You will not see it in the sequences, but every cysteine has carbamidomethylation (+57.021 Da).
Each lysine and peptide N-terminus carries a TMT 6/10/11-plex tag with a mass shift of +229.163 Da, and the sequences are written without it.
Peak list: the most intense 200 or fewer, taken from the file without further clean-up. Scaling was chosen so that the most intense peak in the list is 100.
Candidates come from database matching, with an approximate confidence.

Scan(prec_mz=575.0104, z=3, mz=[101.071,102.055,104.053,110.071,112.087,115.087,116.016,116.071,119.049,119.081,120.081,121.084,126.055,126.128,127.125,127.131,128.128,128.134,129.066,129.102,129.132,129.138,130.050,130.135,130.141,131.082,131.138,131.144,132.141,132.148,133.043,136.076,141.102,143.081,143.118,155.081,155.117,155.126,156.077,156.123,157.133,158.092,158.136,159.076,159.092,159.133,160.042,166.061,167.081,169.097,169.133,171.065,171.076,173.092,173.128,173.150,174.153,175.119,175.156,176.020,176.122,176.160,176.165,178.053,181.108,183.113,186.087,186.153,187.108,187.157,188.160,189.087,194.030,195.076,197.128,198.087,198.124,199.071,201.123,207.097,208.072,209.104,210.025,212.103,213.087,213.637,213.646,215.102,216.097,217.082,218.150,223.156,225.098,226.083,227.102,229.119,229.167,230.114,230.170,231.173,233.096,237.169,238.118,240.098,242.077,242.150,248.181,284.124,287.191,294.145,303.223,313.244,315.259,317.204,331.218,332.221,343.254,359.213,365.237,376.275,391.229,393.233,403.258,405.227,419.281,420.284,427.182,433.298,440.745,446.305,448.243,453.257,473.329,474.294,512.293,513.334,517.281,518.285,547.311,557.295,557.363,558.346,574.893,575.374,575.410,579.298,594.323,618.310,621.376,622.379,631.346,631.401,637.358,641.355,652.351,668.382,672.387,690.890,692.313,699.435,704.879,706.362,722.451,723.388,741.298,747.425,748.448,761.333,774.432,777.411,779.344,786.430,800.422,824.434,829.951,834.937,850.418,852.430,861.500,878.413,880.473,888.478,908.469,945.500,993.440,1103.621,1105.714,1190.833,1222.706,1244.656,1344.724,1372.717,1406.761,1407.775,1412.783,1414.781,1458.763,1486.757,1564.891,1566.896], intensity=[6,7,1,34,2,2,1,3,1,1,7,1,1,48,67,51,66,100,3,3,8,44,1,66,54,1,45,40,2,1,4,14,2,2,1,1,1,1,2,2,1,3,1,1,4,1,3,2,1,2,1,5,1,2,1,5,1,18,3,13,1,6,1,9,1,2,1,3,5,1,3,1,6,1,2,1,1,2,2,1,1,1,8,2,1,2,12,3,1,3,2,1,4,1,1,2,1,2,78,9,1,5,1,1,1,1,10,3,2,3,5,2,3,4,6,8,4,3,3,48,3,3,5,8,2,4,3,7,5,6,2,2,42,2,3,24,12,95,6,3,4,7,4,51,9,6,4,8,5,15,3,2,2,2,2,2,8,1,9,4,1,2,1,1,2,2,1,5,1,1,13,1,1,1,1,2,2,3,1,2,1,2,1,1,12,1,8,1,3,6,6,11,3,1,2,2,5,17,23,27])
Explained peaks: 376.275 = y1 +K, 473.329 = y2 +P, 237.169 = y2++, 1105.714 = y5 +QKF, 690.890 = y7++ +CD, 343.254 = b1 +L, 618.310 = b3 +CD, 1103.621 = b5 +QK, 315.259 = a1, 101.071 = imm Q, 120.081 = imm F, 133.043 = imm C(cam), 230.170 = tag ion, 126.128 = reporter, 127.125 = reporter, 127.131 = reporter, 128.128 = reporter, 128.134 = reporter, 129.132 = reporter, 129.138 = reporter, 130.135 = reporter, 130.141 = reporter, 131.138 = reporter, 131.144 = reporter, 121.084 = imm F 13C, 132.141 = reporter 13C, 132.148 = reporter 13C, 231.173 = tag ion 13C
First choice: LCDQKFPK (85%)
Calculated mass: 1722.0107 Da
Mass error: -0.8 ppm
Cleavages seen: 5 of 7
Taxon: Homo sapiens
Order taken from the database: C2-D3, Q4-K5

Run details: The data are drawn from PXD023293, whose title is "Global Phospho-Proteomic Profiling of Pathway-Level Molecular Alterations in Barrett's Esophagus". organism=Homo sapiens. The sample was digested using trypsin. The data come from Q Exactive HF-X. The software merged each recognised isotope cluster into one peak at charge 1.